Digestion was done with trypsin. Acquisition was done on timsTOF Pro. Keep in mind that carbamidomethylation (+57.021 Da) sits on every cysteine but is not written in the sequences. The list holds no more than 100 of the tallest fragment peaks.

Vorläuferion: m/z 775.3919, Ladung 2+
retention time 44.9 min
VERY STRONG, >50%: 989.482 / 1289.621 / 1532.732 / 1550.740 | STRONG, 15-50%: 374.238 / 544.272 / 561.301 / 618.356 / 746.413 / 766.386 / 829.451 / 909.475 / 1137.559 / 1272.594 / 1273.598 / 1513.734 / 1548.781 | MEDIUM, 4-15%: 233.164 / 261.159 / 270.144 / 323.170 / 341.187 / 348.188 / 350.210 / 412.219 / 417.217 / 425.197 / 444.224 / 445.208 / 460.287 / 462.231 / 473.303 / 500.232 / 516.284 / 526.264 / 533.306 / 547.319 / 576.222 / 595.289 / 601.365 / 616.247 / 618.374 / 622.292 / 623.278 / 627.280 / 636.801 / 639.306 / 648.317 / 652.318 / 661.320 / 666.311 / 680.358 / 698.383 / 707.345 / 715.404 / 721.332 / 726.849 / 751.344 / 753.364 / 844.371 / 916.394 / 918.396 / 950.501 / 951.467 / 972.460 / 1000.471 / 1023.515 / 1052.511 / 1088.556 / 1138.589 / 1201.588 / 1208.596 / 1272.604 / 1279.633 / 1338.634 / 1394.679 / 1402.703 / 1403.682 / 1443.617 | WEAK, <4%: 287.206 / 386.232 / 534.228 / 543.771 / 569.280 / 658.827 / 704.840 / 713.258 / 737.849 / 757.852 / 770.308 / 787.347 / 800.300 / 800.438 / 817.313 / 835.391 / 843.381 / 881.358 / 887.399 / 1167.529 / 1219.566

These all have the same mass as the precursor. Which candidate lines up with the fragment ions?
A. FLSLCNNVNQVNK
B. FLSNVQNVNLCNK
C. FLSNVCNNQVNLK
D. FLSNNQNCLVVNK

The answer is C. In terms of matched b and y ions, the counts are 5 for A, 10 for B, 15 for C and 7 for D.

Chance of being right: 0.99
Interpreted peaks:
| m/z | ion |
|---|---|
| 374.238 | y3 +NLK |
| 473.303 | y4 +V |
| 601.365 | y5 +Q |
| 715.404 | y6 +N |
| 829.451 | y7 +N |
| 989.482 | y8 +C |
| 1088.556 | y9 +V |
| 1289.621 | y11 +SN |
| 1402.703 | y12 +L |
| 261.159 | b2 +FL |
| 348.188 | b3 +S |
| 462.231 | b4 +N |
| 561.301 | b5 +V |
| 721.332 | b6 +C |
| 1403.682 | b12 |
| 698.383 | y6-NH3 |
| 972.460 | y8-NH3 |
| 1272.604 | y11-NH3 |
| 636.801 | y11-NH3 2+ |
| 444.224 | b4-H2O |
| 445.208 | b4-NH3 |
| 544.272 | b5-NH3 |
| 233.164 | a2 |
| 533.306 | a5 |
| 766.386 | p-H2O 2+ |